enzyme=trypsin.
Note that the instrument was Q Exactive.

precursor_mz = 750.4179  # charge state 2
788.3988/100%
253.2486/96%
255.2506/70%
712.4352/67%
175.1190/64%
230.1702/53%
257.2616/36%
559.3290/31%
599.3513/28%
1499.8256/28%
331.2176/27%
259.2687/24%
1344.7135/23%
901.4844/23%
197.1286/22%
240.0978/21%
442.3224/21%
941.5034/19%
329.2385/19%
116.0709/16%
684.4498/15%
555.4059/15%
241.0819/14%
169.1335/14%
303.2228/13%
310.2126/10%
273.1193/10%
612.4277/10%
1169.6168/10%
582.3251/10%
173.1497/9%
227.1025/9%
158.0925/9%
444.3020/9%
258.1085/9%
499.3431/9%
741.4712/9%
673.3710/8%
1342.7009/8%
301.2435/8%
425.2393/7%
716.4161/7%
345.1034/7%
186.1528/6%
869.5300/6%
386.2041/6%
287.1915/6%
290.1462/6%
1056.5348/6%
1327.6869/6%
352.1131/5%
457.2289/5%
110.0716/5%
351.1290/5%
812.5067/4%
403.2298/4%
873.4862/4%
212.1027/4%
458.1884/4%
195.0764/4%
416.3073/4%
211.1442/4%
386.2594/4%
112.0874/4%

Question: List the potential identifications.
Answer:
1) (+229.16)-TIDNDIPVIDR	confident

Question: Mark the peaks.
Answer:
  112.0874 Imm-R-NH3
  158.0925 y1-NH3
  169.1335 PV-CO internal
  175.1190 y1
  197.1286 PV internal
  211.1442 IP internal
  230.1702 cleaved tag
  273.1193 y2-NH3
  290.1462 y2
  303.2228 a1
  310.2126 IPV internal
  331.2176 b1
  345.1034 DND internal
  386.2041 y3-NH3
  403.2298 y3
  416.3073 a2
  425.2393 DIPV internal
  444.3020 b2
  458.1884 IDND internal
  559.3290 b3
  582.3251 y5-NH3
  599.3513 y5
  673.3710 b4
  712.4352 y6
  788.3988 b5
  873.4862 a6
  901.4844 b6
  941.5034 y8
  1056.5348 y9
  1169.6168 y10
  1499.8256 prec